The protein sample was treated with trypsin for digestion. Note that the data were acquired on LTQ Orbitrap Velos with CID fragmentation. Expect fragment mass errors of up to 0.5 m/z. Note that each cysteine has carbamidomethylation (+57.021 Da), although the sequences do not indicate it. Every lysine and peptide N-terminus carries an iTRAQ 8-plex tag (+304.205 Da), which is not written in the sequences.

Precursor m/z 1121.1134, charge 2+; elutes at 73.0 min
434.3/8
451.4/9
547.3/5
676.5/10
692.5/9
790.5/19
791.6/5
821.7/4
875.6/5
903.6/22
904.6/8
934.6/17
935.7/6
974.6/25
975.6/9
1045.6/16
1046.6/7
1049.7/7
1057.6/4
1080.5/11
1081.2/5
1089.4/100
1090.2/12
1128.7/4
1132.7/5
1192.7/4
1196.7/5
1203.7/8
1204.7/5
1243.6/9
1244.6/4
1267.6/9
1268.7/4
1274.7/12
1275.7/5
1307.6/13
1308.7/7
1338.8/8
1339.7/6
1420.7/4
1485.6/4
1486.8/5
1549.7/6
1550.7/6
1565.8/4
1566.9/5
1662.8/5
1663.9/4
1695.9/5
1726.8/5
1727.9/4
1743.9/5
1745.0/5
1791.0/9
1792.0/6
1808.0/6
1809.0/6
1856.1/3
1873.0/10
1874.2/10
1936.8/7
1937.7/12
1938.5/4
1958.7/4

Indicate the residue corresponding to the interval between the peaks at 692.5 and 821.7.
The separation is 129.2, consistent with glutamate (E) at residue mass 129.0.

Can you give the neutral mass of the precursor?
Applying (m/z − 1.00728) × 2 yields 2240.212 Da.

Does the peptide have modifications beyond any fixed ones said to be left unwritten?
Yes, it carries oxidation on M8.

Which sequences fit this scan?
{"ELENLAAM[Oxidation]DLELQK": "99%"}

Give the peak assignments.
ion	m/z
y1 +K	451.4
y3 +LQ	692.5
y4 +E	821.7
y5 +L	934.6
y6 +D	1049.7
y7 +M[Oxidation]	1196.7
y8 +A	1267.6
y9 +A	1338.8
y11 +NL	1565.8
y13 +LE	1808.0
b1 +E	434.3
b2 +L	547.3
b3 +E	676.5
b4 +N	790.5
b5 +L	903.6
b6 +A	974.6
b7 +A	1045.6
b8 +M[Oxidation]	1192.7
b9 +D	1307.6
b10 +L	1420.7
b11 +E	1549.7
b12 +L	1662.8
b13 +Q	1791.0
a5	875.6
b4+i	791.6
y5+i	935.7
b6+i	975.6
b7+i	1046.6
y8+i	1268.7
b9+i	1308.7
y9+i	1339.7
b11+i	1550.7
y11+i	1566.9
b12+i	1663.9
b13+i	1792.0
y13+i	1809.0

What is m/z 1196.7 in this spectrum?
That peak, m/z 1196.7, is y7: the last 7 residues (MDLELQK), charge 1+.

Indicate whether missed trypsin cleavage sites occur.
Missed cleavages: none.